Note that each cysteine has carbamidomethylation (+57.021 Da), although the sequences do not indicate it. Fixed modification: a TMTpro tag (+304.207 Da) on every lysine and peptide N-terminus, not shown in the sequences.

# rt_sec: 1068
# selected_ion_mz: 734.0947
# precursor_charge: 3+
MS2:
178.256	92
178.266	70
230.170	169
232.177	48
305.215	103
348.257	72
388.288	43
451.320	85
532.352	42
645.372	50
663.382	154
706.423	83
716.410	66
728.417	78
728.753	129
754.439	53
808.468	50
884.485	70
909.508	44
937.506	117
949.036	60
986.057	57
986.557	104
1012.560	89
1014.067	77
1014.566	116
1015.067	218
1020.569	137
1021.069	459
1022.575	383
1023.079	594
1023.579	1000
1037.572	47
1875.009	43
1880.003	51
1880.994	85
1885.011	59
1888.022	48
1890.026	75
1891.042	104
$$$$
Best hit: ARFEEHKNEK
ID confidence: good, 90%
Close rivals: none close
Formula: C79[13C]21H161N21[15N]6O27; Calculated monoisotopic mass: 2199.2582 Da; Precursor error: +1.9 ppm; Matched intensity: 13%
Peaks accounted for: 451.32: y1, 532.35: b2, 808.47: b4, 937.51: b5, 348.26: a1, 909.51: a5, 728.42: precursor-NH3 3+, 305.22: cleaved tag, 728.75: precursor-NH3 3+ 13C

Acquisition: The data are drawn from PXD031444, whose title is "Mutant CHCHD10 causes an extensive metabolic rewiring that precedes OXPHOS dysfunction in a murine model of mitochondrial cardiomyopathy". Source species: Mus musculus. The sample: material: heart. Digested with trypsin. Mass spectrometer Orbitrap Fusion Lumos, fragmentation HCD.